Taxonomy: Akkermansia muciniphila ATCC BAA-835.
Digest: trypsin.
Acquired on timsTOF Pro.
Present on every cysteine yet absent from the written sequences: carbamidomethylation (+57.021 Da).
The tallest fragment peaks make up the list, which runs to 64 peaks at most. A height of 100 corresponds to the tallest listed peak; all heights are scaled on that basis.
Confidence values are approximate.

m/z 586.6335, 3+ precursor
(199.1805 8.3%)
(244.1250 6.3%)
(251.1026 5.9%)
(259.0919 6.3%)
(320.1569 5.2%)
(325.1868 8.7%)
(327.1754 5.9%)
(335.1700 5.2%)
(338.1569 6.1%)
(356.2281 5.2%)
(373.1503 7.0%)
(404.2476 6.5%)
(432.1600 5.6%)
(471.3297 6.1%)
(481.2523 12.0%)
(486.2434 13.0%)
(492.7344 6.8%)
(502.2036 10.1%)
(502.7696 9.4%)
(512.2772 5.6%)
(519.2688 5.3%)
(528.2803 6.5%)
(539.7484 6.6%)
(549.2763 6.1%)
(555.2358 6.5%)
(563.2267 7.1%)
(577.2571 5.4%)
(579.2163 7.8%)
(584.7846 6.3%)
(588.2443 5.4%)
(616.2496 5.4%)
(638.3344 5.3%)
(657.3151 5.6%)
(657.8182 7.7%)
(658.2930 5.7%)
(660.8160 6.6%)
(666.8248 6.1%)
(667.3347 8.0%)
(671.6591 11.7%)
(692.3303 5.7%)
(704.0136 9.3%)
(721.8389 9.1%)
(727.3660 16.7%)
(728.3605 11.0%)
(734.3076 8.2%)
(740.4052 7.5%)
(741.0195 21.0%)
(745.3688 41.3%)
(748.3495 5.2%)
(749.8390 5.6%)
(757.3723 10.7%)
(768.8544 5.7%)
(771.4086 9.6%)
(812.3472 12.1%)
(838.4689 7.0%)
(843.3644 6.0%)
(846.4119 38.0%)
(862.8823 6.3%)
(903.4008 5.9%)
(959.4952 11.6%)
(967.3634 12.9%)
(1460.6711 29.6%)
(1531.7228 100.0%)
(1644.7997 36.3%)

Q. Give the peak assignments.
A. 404.2476 = y3 +KEK, 519.2688 = y4 +D, 745.3688 = y6 +PE, 846.4119 = y7 +T, 959.4952 = y8 +L, 1460.6711 = y12, 1531.7228 = y13 +A, 1644.7997 = y14 +I, 728.3605 = b6, 727.3660 = y6-H2O, 657.3151 = y11-H2O++, 657.8182 = y11-NH3++, 721.8389 = y12-H2O++, 199.1805 = a2, 244.1250 = int. DK, 373.1503 = int. WDA

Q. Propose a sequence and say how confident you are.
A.
1) LIAEWDALTPEDKEK (99%)

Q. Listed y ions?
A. y3, y4, y6, y7, y8, y12, y13 and y14.